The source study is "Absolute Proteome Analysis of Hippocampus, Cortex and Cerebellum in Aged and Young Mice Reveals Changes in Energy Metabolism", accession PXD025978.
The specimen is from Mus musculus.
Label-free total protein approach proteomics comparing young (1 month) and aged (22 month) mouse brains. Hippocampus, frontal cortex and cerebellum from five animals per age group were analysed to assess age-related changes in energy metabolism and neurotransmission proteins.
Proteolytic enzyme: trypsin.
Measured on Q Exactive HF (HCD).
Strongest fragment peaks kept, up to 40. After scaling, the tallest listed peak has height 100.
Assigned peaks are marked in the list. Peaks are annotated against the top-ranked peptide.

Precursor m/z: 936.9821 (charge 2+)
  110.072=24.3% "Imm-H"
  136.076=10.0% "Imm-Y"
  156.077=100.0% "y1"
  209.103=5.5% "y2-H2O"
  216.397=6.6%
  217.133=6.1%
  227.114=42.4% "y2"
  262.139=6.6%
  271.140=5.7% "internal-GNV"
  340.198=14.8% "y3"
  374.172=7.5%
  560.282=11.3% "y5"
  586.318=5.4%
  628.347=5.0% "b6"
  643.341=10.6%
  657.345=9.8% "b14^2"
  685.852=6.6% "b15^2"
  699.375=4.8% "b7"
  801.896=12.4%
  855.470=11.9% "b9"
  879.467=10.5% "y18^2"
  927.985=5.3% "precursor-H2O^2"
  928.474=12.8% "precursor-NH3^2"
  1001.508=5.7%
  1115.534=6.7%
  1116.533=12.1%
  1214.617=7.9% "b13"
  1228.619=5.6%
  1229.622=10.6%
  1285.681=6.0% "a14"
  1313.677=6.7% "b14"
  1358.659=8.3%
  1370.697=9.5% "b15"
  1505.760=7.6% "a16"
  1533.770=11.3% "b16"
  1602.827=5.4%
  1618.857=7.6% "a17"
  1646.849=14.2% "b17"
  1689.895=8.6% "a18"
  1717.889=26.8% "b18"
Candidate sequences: {"DGRISVAGVTSGNVGYLAH": "almost certain, 99%"}
Mods: none; Share of listed intensity explained: 78%; Bonds covered: 10 of 18; From protein: Aspartate aminotransferase, mitochondrial (Got2, P05202); Taxon: Mus musculus; Observed mass: 1871.950 Da; Termini: one end was not made by the enzyme; Residues whose order the peaks leave open: G2-V6, G8-V9, T10-N13